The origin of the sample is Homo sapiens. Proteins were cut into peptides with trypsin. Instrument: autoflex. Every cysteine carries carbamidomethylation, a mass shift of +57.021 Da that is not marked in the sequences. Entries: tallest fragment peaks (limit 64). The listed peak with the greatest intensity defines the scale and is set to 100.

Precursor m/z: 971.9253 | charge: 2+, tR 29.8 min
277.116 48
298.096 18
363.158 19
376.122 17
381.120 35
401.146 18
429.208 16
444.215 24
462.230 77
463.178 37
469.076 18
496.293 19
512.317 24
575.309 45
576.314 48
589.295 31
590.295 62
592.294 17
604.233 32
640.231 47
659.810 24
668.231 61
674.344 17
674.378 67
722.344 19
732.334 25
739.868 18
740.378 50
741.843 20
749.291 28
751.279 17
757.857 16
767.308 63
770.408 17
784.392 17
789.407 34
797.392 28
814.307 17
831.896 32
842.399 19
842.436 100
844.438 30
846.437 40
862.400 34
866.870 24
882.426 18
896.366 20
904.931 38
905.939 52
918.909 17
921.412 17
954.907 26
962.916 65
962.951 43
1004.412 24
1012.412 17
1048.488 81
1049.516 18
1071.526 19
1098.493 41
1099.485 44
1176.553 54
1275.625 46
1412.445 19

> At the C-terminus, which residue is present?
Arginine, i.e. R.

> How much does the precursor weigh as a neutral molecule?
Multiplying (m/z − 1.00728) by 2 gives a neutral mass of 1941.836 Da.

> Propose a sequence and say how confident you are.
YGCTGEVQDSGDVITEGR - 99%

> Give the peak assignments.
m/z 462.230: y4
m/z 575.309: y5
m/z 674.378: y6
m/z 789.407: y7
m/z 846.437: y8
m/z 1048.488: y10
m/z 1176.553: y11
m/z 1275.625: y12
m/z 381.120: b3
m/z 668.231: b6
m/z 767.308: b7
m/z 444.215: y4-H2O
m/z 722.344: y14-H2O^2+
m/z 749.291: b7-H2O
m/z 962.916: precursor-H2O^2+

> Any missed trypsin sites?
It has none.